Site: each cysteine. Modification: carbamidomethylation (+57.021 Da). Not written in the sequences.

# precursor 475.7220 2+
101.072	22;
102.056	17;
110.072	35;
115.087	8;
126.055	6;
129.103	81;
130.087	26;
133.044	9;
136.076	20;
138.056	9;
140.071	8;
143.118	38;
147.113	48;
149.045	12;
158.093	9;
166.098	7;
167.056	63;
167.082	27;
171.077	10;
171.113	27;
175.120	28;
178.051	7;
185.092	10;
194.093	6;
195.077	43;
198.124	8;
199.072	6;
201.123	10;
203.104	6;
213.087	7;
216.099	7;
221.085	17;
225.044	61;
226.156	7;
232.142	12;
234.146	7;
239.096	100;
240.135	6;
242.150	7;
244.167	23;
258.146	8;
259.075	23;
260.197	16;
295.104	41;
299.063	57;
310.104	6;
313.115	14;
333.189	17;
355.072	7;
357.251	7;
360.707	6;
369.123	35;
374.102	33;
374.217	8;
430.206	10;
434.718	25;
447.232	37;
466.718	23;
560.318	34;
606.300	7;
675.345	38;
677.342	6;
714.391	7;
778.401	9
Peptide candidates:
#1 QM(+15.99)DLNTGR (prob. 99%)
Modifications: oxidation on M2
Formula: C36H63N13O15S
Monoisotopic mass: 949.4287 Da
Cleavages seen: 6 of 7
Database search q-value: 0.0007
Protein: Ribosome biogenesis protein BMS1 homolog (BMS1, Q14692)
Location: 419-426
Residues whose order the peaks leave open: Q1-M2
What each peak is: {"175.120": "y(1)", "232.142": "y(2)", "333.189": "y(3)", "447.232": "y(4)", "560.318": "y(5)", "675.345": "y(6)", "158.093": "y(1)-NH3", "430.206": "y(4)-NH3", "259.075": "b(2)-NH3", "374.102": "b(3)-NH3", "101.072": "a(1)", "466.718": "parent-H2O(2+)"}

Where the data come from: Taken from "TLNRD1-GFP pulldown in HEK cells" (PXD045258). This sample is of Homo sapiens origin. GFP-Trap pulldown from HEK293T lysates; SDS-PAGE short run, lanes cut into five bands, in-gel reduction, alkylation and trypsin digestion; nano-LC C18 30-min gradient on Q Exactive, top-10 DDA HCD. Enzyme: trypsin. Acquired on Orbitrap Fusion Lumos with HCD.